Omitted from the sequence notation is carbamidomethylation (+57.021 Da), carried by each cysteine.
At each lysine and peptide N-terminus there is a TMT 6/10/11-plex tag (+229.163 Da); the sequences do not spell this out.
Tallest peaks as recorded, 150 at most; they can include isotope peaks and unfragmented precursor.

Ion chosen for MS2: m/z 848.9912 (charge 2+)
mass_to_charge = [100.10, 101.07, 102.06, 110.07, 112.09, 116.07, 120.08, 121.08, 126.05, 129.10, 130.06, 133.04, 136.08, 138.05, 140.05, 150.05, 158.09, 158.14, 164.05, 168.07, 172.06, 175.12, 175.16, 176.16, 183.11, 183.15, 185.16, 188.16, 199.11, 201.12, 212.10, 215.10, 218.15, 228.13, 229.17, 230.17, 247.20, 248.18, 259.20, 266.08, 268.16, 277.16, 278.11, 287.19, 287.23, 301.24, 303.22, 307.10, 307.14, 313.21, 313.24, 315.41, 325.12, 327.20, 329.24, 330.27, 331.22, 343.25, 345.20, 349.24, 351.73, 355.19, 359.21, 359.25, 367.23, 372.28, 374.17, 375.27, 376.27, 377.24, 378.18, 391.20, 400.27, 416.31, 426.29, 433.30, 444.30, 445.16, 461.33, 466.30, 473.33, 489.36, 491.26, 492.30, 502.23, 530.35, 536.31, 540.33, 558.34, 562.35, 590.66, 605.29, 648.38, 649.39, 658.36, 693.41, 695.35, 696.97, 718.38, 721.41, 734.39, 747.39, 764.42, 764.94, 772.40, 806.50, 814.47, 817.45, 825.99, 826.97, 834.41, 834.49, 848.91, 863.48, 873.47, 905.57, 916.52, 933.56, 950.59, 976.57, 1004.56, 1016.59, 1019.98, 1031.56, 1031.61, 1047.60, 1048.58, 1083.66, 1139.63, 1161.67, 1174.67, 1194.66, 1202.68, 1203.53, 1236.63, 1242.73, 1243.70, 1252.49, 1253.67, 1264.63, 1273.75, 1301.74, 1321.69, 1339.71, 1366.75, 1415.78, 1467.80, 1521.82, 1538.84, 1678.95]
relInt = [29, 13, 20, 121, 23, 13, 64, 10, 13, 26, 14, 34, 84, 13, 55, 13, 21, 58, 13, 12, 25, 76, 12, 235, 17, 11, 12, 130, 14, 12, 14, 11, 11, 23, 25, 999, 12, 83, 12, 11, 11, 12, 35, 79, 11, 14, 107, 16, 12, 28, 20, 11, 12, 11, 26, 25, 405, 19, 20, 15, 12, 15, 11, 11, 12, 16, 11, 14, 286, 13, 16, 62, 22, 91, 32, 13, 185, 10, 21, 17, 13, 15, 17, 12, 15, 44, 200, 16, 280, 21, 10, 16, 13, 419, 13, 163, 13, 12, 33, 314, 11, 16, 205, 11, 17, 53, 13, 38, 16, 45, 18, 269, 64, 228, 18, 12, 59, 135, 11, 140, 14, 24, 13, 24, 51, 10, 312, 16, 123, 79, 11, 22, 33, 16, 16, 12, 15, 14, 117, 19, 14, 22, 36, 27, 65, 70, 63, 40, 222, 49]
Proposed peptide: TINYIVDLCK
Confidence: almost certain, 99%
Could also be: -
Modifications: only the fixed ones
Precursor mass error: +2.5 ppm
Share of listed intensity explained: 65%
Backbone bonds with an ion: 9 of 9
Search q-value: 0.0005
From protein: Uncharacterized protein (NEMVEDRAFT_v1g232363, A7RWN1)
Position in protein: 22-31
Species: Nematostella vectensis
Observed mass: 1695.968 Da
Peak assignments: 376.27 [y1]; 536.31 [y2]; 649.39 [y3]; 764.42 [y4]; 863.48 [y5]; 976.57 [y6]; 1139.63 [y7]; 1253.67 [y8]; 1366.75 [y9]; 331.22 [b1]; 444.30 [b2]; 558.34 [b3]; 721.41 [b4]; 834.49 [b5]; 933.56 [b6]; 1048.58 [b7]; 1161.67 [b8]; 1321.69 [b9]; 359.25 [y1-NH3]; 747.39 [y4-NH3]; 1236.63 [y8-NH3]; 426.29 [b2-H2O]; 540.33 [b3-H2O]; 1031.56 [b7-NH3]; 303.22 [a1]; 416.31 [a2]; 530.35 [a3]; 693.41 [a4]; 806.50 [a5]; 905.57 [a6]; 215.10 [internal VD]; 228.13 [internal IN]; 277.16 [internal YI]; 278.11 [internal NY]; 391.20 [internal INY]; 133.04 [C(cam) immonium]; 136.08 [Y immonium]; 230.17 [tag ion]

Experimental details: Sample origin: Nematostella vectensis. Sample conditions: material: decellularized mesoglea (extracellular matrix). Proteins were cut into peptides with trypsin. Analysis was carried out on Q Exactive.